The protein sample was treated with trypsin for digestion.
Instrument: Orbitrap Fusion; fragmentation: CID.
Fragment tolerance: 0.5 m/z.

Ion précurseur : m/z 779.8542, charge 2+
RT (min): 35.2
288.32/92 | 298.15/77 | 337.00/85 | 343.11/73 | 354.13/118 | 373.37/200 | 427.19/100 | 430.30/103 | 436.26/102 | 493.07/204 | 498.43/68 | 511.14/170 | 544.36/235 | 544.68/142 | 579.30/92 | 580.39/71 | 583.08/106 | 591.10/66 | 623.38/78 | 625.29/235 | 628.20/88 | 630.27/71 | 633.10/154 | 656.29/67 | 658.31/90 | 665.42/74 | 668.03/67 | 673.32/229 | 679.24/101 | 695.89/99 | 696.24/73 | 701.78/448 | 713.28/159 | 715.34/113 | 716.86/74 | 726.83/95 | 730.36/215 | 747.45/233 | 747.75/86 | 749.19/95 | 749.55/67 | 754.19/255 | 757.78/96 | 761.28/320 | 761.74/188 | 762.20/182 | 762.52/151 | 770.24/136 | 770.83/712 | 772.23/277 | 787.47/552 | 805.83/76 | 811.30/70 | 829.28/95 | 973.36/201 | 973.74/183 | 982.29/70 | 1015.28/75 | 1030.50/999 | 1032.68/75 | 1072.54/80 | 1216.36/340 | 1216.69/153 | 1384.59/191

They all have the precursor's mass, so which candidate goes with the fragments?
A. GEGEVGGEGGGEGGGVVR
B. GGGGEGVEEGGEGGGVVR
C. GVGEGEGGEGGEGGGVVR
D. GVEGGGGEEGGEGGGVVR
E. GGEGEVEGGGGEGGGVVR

Best fit: C
Number of matched b and y ions: 15 for A, 12 for B, 17 for C, 15 for D and 15 for E.

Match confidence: near certain, 99%
Labelled peaks: 343.11 = b4 | 373.37 = y3 | 430.30 = y4 | 511.14 = b6-H2O | 544.36 = y6 | 625.29 = b8-H2O | 656.29 = y7-NH3 | 673.32 = y7 | 701.78 = y16²⁺ | 713.28 = y8-NH3 | 730.36 = y8 | 754.19 = b9-H2O | 770.83 = precursor-H2O²⁺ | 772.23 = b9 | 787.47 = y9 | 811.30 = b10-H2O | 829.28 = b10 | 973.36 = y11 | 1015.28 = b12 | 1030.50 = y12 | 1072.54 = b13 | 1216.36 = y14 | 1384.59 = b17